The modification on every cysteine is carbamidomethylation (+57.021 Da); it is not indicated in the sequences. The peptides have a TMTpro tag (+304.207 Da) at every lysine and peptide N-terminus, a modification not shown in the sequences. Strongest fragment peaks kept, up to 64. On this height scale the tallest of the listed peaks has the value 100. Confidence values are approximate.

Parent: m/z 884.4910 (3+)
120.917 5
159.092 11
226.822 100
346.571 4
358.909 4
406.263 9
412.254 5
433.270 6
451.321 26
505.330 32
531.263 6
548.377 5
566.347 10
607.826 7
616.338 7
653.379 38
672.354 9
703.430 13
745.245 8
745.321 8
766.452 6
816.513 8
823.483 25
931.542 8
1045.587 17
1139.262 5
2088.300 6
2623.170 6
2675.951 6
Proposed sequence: TVPTLDNWQLDLQGISDK
Match confidence: confident
Mods: only the fixed ones
Elemental formula: C106[13C]14H193N25[15N]4O37
Calculated mass: 2650.4463 Da
Mass error: +1.8 ppm
Intensity explained: 51%
Bonds covered: 10 of 17
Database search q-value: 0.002
Residues the ladder does not order: P3-T4, W8-Q13, G14-I15
Peak annotations: 159.092: W immonium, 406.263: b1, 412.254: int(LQGI), 451.321: y1, 505.330: b2, 566.347: y2, 653.379: y3, 703.430: b4, 816.513: b5, 823.483: y5, 931.542: b6, 1045.587: b7

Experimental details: Enzymatic digestion was performed using trypsin. Instrument for these spectra: Orbitrap Fusion Lumos.